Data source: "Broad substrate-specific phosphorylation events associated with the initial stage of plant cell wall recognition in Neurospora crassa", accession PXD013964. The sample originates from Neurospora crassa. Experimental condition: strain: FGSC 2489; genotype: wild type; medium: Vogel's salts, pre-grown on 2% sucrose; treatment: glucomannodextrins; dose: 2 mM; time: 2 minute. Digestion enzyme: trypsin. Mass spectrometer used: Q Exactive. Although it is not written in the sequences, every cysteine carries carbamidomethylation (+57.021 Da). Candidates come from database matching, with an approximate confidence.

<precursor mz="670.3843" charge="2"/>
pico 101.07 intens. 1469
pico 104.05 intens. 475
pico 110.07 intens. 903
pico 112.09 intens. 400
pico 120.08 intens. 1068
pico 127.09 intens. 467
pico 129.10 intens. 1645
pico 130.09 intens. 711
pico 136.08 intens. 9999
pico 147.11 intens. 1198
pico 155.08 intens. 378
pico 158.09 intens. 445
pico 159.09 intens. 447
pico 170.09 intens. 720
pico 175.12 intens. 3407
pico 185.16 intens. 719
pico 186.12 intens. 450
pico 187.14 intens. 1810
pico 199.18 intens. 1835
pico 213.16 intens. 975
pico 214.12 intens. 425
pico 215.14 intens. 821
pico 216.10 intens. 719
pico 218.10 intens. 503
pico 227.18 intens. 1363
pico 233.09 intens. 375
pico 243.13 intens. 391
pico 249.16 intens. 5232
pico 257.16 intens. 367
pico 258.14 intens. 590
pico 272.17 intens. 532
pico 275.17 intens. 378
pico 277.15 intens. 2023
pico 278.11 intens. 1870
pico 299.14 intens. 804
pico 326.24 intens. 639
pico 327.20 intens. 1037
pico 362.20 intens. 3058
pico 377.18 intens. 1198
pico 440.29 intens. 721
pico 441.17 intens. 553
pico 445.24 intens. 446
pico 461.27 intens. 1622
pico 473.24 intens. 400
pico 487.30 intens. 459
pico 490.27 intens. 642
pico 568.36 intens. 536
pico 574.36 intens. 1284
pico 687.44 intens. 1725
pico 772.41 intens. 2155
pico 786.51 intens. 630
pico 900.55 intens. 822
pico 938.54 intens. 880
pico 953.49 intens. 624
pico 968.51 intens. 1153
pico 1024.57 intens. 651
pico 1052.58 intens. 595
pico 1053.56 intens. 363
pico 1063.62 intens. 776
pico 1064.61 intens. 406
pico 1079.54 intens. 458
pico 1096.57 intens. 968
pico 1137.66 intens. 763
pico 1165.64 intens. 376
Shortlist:
  LYYNVLLVSQK (0.99)
Formula: C64H102N14O17; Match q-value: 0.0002; Source protein: Small ribosomal subunit protein uS3m (var1, P23351); Protein's organism: Neurospora crassa; Observed mass: 1338.754 Da; Residues whose order the peaks leave open: L1-Y2
Interpreted peaks:
101.07: immonium Q
129.10: y1-H2O
130.09: y1-NH3
136.08: immonium Y
147.11: y1
185.16: int VL-CO
186.12: int NV-CO
199.18: int LL-CO
213.16: int VL
214.12: int NV
216.10: int SQ
227.18: int LL
249.16: a2
257.16: y2-H2O
258.14: y2-NH3
275.17: y2
277.15: b2
278.11: int YN
326.24: int VLL
327.20: int NVL
362.20: y3
377.18: int YNV
440.29: int NVLL
441.17: int YYN
461.27: y4
490.27: int YNVL
574.36: y5
687.44: y6
786.51: y7
900.55: y8
1063.62: y9